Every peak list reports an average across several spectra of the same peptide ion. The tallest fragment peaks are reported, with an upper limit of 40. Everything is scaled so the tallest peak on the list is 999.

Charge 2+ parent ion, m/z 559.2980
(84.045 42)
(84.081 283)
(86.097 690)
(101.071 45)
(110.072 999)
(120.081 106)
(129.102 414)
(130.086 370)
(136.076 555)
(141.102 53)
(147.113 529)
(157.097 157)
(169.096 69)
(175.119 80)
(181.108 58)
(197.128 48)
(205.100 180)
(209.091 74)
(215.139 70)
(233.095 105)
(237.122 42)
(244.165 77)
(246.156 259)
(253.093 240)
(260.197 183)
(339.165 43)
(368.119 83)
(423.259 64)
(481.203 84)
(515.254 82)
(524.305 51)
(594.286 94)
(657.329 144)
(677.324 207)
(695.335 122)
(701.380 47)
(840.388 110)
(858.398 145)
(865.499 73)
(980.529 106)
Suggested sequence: HDDLLTYIK
How sure: 99%
Mods: none
Monoisotopic mass: 1116.5815 Da
Backbone bonds with an ion: 8 of 8
From protein: Rhamnosyltransferase WbbL (wbbL, P36667)
Stretches of unproven order: none
What each peak is: 84.08 [imm(K-NH3)], 86.10 [imm(L/I)], 110.07 [imm(H)], 129.10 [y1-H2O], 130.09 [y1-NH3], 136.08 [imm(Y)], 147.11 [y1], 197.13 [internal-LT-H2O], 215.14 [internal-LT], 253.09 [b2], 260.20 [y2], 339.17 [b6-H2O²⁺], 368.12 [b3], 423.26 [y3], 481.20 [b4], 524.31 [y4], 594.29 [b5], 677.32 [b6-H2O], 695.34 [b6], 840.39 [b7-H2O], 858.40 [b7], 865.50 [y7], 980.53 [y8]

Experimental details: The sample was obtained from Escherichia coli. Acquired with HCD fragmentation.